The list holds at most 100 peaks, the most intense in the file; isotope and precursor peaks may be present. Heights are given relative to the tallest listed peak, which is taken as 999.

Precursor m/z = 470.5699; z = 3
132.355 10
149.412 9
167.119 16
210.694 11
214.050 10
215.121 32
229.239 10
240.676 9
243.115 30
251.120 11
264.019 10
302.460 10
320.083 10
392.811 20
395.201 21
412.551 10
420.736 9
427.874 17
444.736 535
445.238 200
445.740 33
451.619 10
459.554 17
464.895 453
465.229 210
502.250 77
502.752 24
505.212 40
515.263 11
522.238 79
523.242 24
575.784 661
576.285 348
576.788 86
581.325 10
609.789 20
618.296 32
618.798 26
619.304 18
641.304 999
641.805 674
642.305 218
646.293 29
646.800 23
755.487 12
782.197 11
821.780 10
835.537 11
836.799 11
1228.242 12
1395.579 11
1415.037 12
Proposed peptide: KMFDVGGQRSER
ID confidence: 99%
Elemental formula: C58H96N20O19S
Mass error: -0.2 ppm
Intensity explained: 92%
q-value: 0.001
Neutral mass: 1408.688 Da
Peak identities: 243.115 -> b2-17 | 395.201 -> y7^2 | 427.874 -> y11^3 | 444.736 -> y8^2 | 445.238 -> y8^2 13C | 445.740 -> y8^2 13C2 | 464.895 -> prec-17^3 | 465.229 -> prec-17^3 13C | 502.250 -> y9^2 | 502.752 -> y9^2 13C | 505.212 -> b4-17 | 522.238 -> b4 | 523.242 -> b4 13C | 575.784 -> y10^2 | 576.285 -> y10^2 13C | 576.788 -> y10^2 13C2 | 618.296 -> b11^2 | 618.798 -> b11^2 13C | 619.304 -> b11^2 13C2 | 641.304 -> y11^2 | 641.805 -> y11^2 13C | 642.305 -> y11^2 13C2

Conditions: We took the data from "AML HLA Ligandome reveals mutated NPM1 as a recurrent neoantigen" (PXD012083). Sample source (organism): Homo sapiens. The sample: material: peripheral blood mononuclear cells; clinical group: acute myeloid leukemia; extract: HLA-bound peptides (immunoprecipitation). No protease was added before measurement. The data were collected using CID fragmentation.